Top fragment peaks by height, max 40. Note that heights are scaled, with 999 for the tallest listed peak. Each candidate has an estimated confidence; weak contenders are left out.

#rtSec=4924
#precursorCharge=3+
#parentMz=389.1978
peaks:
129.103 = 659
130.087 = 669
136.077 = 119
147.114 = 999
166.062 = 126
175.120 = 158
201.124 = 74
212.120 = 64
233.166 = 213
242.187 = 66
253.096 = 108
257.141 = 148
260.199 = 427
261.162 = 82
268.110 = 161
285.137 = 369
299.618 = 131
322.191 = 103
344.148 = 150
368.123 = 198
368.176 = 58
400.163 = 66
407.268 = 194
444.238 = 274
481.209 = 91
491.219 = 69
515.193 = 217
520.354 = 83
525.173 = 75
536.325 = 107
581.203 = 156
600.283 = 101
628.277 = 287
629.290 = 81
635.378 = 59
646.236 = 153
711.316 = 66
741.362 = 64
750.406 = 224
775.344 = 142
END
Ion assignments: 147.114 is y1, 260.199 is y2, 407.268 is y3, 520.354 is y4, 635.378 is y5, 750.406 is y6, 444.238 is y7^2+, 646.236 is b5, 129.103 is y1-H2O, 130.087 is y1-NH3, 242.187 is y2-H2O, 233.166 is internal LF-CO, 253.096 is internal HD, 257.141 is internal FH-CO, 261.162 is internal LF, 285.137 is internal FH, 344.148 is internal DDL, 368.123 is internal HDD, 400.163 is internal FHD, 481.209 is internal HDDL, 491.219 is internal DDLF, 515.193 is internal FHDD
ID: MFHDDLFLK
Reliability: 0.99
Monoisotopic mass: 1164.5638 Da
Precursor mass error: +6.7 ppm
Intensity explained: 73%
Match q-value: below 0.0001
Protein's organism: Bombyx mori
Measured neutral mass: 1164.572 Da
Order not fixed by the main ion series: M1-F2

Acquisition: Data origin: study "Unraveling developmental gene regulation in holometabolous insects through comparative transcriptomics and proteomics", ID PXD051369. organism=Bombyx mori. The sample: material: whole animal; time: egg, freshly laid (white); stage: egg. The digestion used trypsin. Fragmentation by HCD; spectra measured on Orbitrap Exploris 480.